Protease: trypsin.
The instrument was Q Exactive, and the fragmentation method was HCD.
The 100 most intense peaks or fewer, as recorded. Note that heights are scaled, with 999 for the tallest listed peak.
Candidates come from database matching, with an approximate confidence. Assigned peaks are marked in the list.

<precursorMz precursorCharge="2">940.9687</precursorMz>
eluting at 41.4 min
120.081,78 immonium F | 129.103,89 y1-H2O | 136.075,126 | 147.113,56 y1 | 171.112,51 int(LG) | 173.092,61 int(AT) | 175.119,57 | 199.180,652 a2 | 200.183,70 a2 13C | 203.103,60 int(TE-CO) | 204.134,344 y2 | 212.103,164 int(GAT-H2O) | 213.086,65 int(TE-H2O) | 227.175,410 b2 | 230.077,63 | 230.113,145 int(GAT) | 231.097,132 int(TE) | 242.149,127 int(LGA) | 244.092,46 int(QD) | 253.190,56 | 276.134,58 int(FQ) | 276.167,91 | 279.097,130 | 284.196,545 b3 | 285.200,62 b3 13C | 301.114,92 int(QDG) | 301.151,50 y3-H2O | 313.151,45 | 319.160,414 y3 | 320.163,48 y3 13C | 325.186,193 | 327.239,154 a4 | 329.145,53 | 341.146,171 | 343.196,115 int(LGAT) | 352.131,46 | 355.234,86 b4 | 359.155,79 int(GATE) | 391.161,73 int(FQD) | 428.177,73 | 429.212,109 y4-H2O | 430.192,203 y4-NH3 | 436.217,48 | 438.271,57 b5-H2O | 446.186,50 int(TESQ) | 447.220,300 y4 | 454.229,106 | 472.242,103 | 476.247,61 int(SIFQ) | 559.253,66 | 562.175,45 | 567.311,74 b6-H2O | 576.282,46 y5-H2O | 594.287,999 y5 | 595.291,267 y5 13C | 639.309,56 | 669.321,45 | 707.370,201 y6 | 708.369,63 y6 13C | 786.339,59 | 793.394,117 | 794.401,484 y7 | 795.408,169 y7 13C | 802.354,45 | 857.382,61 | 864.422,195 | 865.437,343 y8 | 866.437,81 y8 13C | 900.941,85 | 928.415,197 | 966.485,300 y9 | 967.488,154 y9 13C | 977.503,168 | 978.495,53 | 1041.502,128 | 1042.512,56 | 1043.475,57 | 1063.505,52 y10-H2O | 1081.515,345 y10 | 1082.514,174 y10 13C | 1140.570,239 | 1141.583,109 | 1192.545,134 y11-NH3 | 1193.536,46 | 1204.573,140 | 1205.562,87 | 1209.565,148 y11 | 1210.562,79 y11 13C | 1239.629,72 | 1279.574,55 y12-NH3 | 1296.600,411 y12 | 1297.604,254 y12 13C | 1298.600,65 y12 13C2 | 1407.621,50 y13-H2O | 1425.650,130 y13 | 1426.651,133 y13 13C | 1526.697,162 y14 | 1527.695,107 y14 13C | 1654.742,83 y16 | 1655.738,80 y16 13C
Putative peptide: ILGATESQDTASIFQDGK (confidence 0.65); alternatively IIGATESQDTASIFQDGK (confidence 0.35)
The sequence fits with Ile and with Leu.
Neutral mass: 1879.923 Da